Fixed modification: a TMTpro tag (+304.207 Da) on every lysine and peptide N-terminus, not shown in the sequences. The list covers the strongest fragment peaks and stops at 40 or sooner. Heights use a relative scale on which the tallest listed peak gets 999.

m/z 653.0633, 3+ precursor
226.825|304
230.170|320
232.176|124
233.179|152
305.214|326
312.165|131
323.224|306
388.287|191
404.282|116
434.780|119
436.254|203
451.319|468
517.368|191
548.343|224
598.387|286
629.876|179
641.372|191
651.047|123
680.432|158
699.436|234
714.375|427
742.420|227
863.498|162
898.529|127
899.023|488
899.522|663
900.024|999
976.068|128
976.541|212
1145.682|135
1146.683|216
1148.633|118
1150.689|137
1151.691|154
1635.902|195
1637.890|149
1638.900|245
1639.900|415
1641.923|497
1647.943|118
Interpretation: MKLNYTFK (50%); else MKINYTFK (50%)
The sequence fits with Ile and with Leu.
Observed mass: 1956.168 Da
Explained peaks (first sequence):
226.825|304 ?
230.170|320 ?
232.176|124 ?
233.179|152 ?
305.214|326 tag ion
312.165|131 ?
323.224|306 ?
388.287|191 ?
404.282|116 ?
434.780|119 b2^2+
436.254|203 b1
451.319|468 y1
517.368|191 ?
548.343|224 b4^2+
598.387|286 y2
629.876|179 b5^2+
641.372|191 ?
651.047|123 ?
680.432|158 ?
699.436|234 y3
714.375|427 ?
742.420|227 ?
863.498|162 ?
898.529|127 ?
899.023|488 ?
899.522|663 ?
900.024|999 ?
976.068|128 ?
976.541|212 y5
1145.682|135 ?
1146.683|216 ?
1148.633|118 ?
1150.689|137 ?
1151.691|154 ?
1635.902|195 ?
1637.890|149 ?
1638.900|245 ?
1639.900|415 ?
1641.923|497 ?
1647.943|118 ?

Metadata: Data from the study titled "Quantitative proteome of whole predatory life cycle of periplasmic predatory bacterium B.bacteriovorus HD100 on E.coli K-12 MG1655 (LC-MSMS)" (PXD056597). Sample origin: Bdellovibrio bacteriovorus HD100. Sample details: strain: HD100 and K-12 MG1655; material: cell pellet; genotype: wild type; medium: Ca/HEPES buffer. Protein cleavage by trypsin. The instrument was Orbitrap Fusion Lumos.